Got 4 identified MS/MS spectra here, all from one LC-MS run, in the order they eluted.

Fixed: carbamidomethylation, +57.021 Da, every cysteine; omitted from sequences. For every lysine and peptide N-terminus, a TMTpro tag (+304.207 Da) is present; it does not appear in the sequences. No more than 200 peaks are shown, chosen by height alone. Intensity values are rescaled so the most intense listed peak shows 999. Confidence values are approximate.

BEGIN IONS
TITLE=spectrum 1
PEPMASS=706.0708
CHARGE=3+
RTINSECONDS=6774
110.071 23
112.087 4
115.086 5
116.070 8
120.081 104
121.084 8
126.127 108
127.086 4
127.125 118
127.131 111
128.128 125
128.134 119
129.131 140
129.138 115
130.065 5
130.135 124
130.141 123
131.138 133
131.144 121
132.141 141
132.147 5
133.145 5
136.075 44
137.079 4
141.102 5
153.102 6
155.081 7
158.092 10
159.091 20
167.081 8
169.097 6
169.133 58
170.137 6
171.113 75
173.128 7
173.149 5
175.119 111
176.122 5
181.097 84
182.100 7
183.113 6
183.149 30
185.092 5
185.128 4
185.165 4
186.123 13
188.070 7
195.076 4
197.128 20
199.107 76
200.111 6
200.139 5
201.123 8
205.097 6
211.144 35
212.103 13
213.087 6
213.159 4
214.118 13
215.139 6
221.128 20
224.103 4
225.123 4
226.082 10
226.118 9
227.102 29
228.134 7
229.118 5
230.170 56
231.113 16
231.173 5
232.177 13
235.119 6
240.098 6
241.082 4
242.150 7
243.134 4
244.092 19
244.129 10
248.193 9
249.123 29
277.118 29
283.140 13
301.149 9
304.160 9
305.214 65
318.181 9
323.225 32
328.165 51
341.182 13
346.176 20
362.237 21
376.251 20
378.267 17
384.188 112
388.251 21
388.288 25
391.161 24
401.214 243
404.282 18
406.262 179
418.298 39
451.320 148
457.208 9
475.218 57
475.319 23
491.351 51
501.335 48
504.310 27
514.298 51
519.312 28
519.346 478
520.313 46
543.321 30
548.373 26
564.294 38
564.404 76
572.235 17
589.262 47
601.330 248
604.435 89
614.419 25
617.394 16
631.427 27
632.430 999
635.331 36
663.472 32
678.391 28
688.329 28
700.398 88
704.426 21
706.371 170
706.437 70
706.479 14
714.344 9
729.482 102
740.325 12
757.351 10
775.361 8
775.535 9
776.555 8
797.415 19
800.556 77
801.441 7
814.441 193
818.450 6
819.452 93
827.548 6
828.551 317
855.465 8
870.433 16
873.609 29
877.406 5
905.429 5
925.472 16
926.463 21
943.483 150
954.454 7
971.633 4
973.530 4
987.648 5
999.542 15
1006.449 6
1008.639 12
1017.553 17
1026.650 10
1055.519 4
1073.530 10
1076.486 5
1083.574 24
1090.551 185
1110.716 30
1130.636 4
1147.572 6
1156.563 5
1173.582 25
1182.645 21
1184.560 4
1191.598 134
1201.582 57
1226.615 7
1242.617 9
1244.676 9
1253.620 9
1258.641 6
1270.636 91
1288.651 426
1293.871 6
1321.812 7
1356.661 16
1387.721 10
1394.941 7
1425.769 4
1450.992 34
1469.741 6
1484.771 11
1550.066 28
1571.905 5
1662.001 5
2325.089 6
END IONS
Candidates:
#1 TLLPVPTFENVSIPER: firm
Modified residues: only the fixed ones
Formula: C91[13C]7H159N21[15N]2O28
Cleavages seen: 15 of 15
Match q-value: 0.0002
Annotated peaks:
R-NH3 immonium: 112.087
F immonium: 120.081
F immonium iso1: 121.084
reporter ion: 126.127
reporter ion: 127.125
reporter ion: 127.131
reporter ion: 128.128
reporter ion: 128.134
reporter ion: 129.131
reporter ion: 129.138
reporter ion: 130.135
reporter ion: 130.141
reporter ion: 131.138
reporter ion: 131.144
reporter ion: 132.141
reporter ion: 132.147
reporter ion: 133.145
y1-NH3+: 158.092
int PV-CO: 169.133
int PV-CO iso1: 170.137
int PT-CO: 171.113
int SI-CO: 173.128
y1+: 175.119
y1+ iso1: 176.122
int PT-H2O: 181.097
int PT-H2O iso1: 182.100
int SI-H2O: 183.113
int LP-CO: 183.149
int NV-CO: 186.123
int PV: 197.128
int PT: 199.107
int PT iso1: 200.111
int SI: 201.123
int LP: 211.144
int NV: 214.118
int TF-CO: 221.128
int EN-H2O: 226.082
int PE: 227.102
int TF-H2O: 231.113
int EN: 244.092
int TF: 249.123
int FE: 277.118
int NVS-H2O: 283.140
int NVS: 301.149
y2+: 304.160
whole tag: 305.214
int PTF-H2O: 328.165
int PTF: 346.176
a1+: 378.267
y3-NH3+: 384.188
int FEN: 391.161
y3+: 401.214
b1+: 406.262
int PTFE: 475.218
a2+: 491.351
b2-H2O+: 501.335
y4+: 514.298
b2+: 519.346
int PTFEN: 589.262
y5+: 601.330
a3+: 604.435
b3-H2O+: 614.419
b3+: 632.430
int PTFENV: 688.329
y6+: 700.398
b4+: 729.482
y7-NH3+: 797.415
a5+: 800.556
y7+: 814.441
b5+: 828.551
y8-H2O+: 925.472
y8-NH3+: 926.463
y8+: 943.483
b7-H2O+: 1008.639
b7+: 1026.650
y9-NH3+: 1073.530
y9+: 1090.551
y10-H2O+: 1173.582
y10+: 1191.598
y11-H2O+: 1270.636
y11+: 1288.651
y12+: 1387.721
y13+: 1484.771

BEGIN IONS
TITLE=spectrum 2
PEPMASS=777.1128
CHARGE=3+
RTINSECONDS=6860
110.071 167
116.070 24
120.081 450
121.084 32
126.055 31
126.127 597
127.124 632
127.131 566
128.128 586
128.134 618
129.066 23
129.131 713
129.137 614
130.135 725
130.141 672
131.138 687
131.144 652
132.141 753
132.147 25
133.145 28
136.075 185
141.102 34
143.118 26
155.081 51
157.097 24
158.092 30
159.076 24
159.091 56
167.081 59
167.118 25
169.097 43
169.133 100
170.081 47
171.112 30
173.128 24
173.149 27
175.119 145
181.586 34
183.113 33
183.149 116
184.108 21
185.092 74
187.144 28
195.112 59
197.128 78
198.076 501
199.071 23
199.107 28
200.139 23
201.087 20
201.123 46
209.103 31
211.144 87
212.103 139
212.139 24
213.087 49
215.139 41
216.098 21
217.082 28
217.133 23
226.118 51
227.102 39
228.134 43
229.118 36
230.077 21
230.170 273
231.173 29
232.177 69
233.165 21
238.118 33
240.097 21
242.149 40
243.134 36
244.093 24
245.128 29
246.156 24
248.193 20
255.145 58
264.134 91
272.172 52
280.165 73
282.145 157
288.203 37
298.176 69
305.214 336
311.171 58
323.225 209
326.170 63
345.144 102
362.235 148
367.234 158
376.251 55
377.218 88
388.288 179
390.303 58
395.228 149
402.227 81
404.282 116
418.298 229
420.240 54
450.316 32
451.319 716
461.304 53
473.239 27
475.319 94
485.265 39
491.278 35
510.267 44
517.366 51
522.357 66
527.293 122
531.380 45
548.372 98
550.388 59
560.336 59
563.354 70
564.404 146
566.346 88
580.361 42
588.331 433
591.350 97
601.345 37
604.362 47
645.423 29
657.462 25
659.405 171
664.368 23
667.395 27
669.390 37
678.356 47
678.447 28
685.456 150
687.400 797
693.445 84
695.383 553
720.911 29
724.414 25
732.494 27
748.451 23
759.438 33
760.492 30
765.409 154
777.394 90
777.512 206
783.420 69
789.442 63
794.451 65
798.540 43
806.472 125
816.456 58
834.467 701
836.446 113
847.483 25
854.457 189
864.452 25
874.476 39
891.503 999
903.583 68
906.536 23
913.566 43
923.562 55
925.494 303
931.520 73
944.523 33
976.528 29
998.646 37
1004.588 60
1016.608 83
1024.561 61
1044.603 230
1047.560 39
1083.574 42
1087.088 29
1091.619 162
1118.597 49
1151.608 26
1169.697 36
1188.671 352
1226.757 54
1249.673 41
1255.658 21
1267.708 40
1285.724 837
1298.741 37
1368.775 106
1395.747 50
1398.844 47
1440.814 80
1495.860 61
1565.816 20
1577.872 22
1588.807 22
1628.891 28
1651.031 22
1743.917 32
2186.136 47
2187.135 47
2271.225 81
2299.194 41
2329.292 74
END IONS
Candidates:
#1 GPEVFPLPPSLPVPAPSAPR: firm
Modified residues: only the fixed ones
Formula: C104[13C]7H174N24[15N]2O28
Cleavages seen: 15 of 19
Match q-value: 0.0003
Annotated peaks:
F immonium: 120.081
F immonium iso1: 121.084
reporter ion: 126.127
reporter ion: 127.124
reporter ion: 127.131
reporter ion: 128.128
reporter ion: 128.134
reporter ion: 129.131
reporter ion: 129.137
reporter ion: 130.135
reporter ion: 130.141
reporter ion: 131.138
reporter ion: 131.144
reporter ion: 132.141
reporter ion: 132.147
reporter ion: 133.145
int PA-CO: 141.102
int PS-CO: 157.097
y1-NH3+: 158.092
int SA: 159.076
int PS-H2O: 167.081
int PP-CO: 167.118
int PA: 169.097
int PV-CO: 169.133
int SL-CO: 173.128
y1+: 175.119
int SL-H2O: 183.113
int PL-CO: 183.149
int PS: 185.092
int PP: 195.112
int PV: 197.128
int PE-CO: 199.107
int SL: 201.123
int PL: 211.144
int FP-CO: 217.133
int PE: 227.102
int EV: 229.118
int FP: 245.128
y2-NH3+: 255.145
int PPS-H2O: 264.134
y2+: 272.172
int PSL-H2O: 280.165
int PPS: 282.145
int PSL: 298.176
whole tag: 305.214
int PEV: 326.170
b1+: 362.235
int LPPS: 395.228
int PEVF: 473.239
y5-NH3+: 510.267
y5+: 527.293
a3+: 560.336
b3+: 588.331
int PPSLPV: 591.350
a4+: 659.405
b4-H2O+: 669.390
y7-NH3+: 678.356
b4+: 687.400
y7+: 695.383
y8+: 794.451
a5+: 806.472
b5-H2O+: 816.456
b5+: 834.467
y9-NH3+: 874.476
y9+: 891.503
b6+: 931.520
y10+: 1004.588
a7+: 1016.608
b7+: 1044.603
y11+: 1091.619
y12+: 1188.671
y13-H2O+: 1267.708
y13+: 1285.724
y15+: 1495.860

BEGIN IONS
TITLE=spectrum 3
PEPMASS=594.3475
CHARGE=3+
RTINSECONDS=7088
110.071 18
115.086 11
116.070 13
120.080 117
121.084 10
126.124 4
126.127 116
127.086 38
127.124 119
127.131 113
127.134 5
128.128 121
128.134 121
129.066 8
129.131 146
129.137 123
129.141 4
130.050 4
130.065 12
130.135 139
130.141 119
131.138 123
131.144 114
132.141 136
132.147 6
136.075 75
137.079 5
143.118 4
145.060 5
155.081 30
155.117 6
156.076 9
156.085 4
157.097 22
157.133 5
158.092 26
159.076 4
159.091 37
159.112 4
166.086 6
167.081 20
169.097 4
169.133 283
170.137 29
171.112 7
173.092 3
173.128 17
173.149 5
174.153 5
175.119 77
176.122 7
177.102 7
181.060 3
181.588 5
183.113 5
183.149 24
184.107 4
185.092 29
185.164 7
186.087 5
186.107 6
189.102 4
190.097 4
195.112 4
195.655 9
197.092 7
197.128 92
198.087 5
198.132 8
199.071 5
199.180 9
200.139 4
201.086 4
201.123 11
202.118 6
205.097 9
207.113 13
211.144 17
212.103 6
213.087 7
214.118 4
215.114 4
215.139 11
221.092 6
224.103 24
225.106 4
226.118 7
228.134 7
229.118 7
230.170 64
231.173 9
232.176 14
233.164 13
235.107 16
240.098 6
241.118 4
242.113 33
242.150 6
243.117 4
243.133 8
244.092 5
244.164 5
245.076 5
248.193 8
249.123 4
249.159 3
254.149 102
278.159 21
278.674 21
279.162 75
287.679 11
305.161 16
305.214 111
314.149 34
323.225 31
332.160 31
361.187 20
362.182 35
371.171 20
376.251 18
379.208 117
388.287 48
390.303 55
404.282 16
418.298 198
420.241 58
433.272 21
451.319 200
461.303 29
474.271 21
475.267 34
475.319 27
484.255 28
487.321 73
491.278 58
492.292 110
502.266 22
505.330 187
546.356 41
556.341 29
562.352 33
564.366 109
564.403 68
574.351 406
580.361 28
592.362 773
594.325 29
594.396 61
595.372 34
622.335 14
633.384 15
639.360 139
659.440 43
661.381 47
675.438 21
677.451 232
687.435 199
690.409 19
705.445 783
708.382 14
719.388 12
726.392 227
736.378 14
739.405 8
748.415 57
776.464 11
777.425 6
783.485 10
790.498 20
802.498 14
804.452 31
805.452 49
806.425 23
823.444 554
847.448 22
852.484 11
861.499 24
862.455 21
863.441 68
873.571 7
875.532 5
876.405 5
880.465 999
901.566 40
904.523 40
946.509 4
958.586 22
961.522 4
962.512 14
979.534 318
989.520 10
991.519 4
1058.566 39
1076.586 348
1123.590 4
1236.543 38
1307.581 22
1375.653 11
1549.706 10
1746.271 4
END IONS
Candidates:
#1 LSSLPVGPSFLGFR: firm
Modified residues: only the fixed ones
Formula: C78[13C]7H134N18[15N]2O21
Cleavages seen: 12 of 13
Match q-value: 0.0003
Annotated peaks:
F immonium: 120.080
F immonium iso1: 121.084
reporter ion: 126.124
reporter ion: 126.127
int GP-CO: 127.086
reporter ion: 127.124
reporter ion: 127.131
reporter ion: 127.134
reporter ion: 128.128
reporter ion: 128.134
reporter ion: 129.131
reporter ion: 129.137
reporter ion: 129.141
reporter ion: 130.135
reporter ion: 130.141
reporter ion: 131.138
reporter ion: 131.144
reporter ion: 132.141
reporter ion: 132.147
int LG-CO: 143.118
int GP: 155.081
int GP iso1: 156.085
int VG: 157.097
y1-NH3+: 158.092
int PS-H2O: 167.081
int PV-CO: 169.133
int PV-CO iso1: 170.137
int LG: 171.112
int SL-CO: 173.128
y1+: 175.119
y1+ iso1: 176.122
int GF-CO: 177.102
int SL-H2O: 183.113
int LP-CO: 183.149
int PS: 185.092
int PV: 197.128
int PV iso1: 198.132
int SL: 201.123
int GF: 205.097
int SF-CO: 207.113
int LP: 211.144
int GPS-H2O: 224.103
int GPS-H2O iso1: 225.106
int SF: 235.107
int GPS: 242.113
int GPS iso1: 243.117
int PVG: 254.149
y2-NH3+: 305.161
whole tag: 305.214
int PSF-H2O: 314.149
int PSF: 332.160
y3-NH3+: 362.182
y3+: 379.208
a1+: 390.303
b1+: 418.298
y4-NH3+: 475.267
b2-H2O+: 487.321
y4+: 492.292
int PSFLG: 502.266
b2+: 505.330
a3+: 564.366
b3-H2O+: 574.351
b3+: 592.362
y5-NH3+: 622.335
y5+: 639.360
a4+: 677.451
b4-H2O+: 687.435
b4+: 705.445
y6-H2O+: 708.382
y6+: 726.392
b5+: 802.498
y7-NH3+: 806.425
y7+: 823.444
y8-H2O+: 862.455
y8-NH3+: 863.441
a6+: 873.571
y8+: 880.465
b6+: 901.566
b7+: 958.586
y9-H2O+: 961.522
y9-NH3+: 962.512
y9+: 979.534
y10+: 1076.586

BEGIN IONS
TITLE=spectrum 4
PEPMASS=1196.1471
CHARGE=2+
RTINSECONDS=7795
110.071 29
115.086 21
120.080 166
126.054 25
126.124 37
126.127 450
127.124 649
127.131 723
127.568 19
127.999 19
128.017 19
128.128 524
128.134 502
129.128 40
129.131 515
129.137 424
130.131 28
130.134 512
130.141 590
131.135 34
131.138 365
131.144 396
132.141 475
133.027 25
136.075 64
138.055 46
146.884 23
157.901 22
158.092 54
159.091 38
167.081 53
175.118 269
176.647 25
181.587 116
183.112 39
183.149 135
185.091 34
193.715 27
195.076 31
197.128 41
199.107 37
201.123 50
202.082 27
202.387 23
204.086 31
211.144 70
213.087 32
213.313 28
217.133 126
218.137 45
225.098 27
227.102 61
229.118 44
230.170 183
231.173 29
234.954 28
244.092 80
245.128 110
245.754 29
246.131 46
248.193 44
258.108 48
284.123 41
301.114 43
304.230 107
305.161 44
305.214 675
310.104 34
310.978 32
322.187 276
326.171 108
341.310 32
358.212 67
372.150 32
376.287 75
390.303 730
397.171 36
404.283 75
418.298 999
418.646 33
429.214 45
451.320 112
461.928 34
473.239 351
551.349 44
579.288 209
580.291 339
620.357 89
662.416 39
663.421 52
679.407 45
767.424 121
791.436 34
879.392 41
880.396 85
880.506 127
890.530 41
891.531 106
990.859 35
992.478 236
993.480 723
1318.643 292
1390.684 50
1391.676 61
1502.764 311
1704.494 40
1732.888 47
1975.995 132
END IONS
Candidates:
#1 LPFLDIAPLDIGGADQEFR: good
Modified residues: only the fixed ones
Formula: C104[13C]7H172N24[15N]2O32
Cleavages seen: 8 of 18
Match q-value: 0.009
Annotated peaks:
F immonium: 120.080
reporter ion: 126.124
reporter ion: 126.127
reporter ion: 127.124
reporter ion: 127.131
reporter ion: 128.128
reporter ion: 128.134
reporter ion: 129.128
reporter ion: 129.131
reporter ion: 129.137
reporter ion: 130.131
reporter ion: 130.134
reporter ion: 130.141
reporter ion: 131.135
reporter ion: 131.138
reporter ion: 131.144
reporter ion: 132.141
y1-NH3+: 158.092
y1+: 175.118
int GAD: 244.092
int GGAD: 301.114
y2-NH3+: 305.161
whole tag: 305.214
y2+: 322.187
int PLD: 326.171
int PFL: 358.212
int GADQ: 372.150
a1+: 390.303
b1+: 418.298
int PFLD: 473.239
y4+: 579.288
b3+: 662.416
y8+: 879.392
b5+: 890.530
y9+: 992.478

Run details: The origin of the sample is Mus musculus. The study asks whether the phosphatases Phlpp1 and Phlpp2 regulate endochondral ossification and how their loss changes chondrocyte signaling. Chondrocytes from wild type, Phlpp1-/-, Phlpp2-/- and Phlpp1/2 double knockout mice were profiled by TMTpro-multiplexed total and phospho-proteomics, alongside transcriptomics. Experimental condition: material: chondrocytes; extract: total protein (unenriched); fraction: 01. Digestion: trypsin. Instrument: Orbitrap Fusion Lumos.